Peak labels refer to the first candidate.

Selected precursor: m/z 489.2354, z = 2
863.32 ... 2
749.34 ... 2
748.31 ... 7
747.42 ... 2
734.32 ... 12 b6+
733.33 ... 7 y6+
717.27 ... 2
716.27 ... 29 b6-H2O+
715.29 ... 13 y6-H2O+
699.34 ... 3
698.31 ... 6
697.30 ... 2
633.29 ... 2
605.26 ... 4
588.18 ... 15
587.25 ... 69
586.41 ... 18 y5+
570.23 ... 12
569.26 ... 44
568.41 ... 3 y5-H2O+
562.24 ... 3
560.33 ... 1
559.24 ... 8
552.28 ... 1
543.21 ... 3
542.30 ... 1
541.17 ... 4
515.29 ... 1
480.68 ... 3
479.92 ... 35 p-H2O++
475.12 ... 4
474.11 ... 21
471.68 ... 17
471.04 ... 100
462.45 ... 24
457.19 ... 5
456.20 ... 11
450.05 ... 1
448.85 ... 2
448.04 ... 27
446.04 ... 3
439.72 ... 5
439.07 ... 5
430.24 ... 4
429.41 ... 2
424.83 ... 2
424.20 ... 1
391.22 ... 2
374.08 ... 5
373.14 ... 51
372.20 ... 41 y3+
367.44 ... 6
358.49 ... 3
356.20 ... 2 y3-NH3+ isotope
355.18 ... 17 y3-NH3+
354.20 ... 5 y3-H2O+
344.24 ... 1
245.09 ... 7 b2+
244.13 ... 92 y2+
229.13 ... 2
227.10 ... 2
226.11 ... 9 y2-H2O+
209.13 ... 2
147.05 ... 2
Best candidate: EN(+0.98)M(+15.99)TLQPK (95%)
Mods: deamidation on N2 and oxidation on M3; Cleavages seen: 4 of 7; Observed mass: 976.456 Da

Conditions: The biological material was derived from Homo sapiens. Conditions of this sample: strain: HEK293 (protein source); material: recombinant deubiquitinated TOP2B protein, gel band; treatment: ERK2 kinase; method: nano C18 LC-MS/MS, LTQ-Orbitrap Velos Pro, CID top-10. Digestion of the proteins employed trypsin. Note that fragmentation was by CID. Low-resolution MS/MS; allow 0.5 m/z on fragment masses.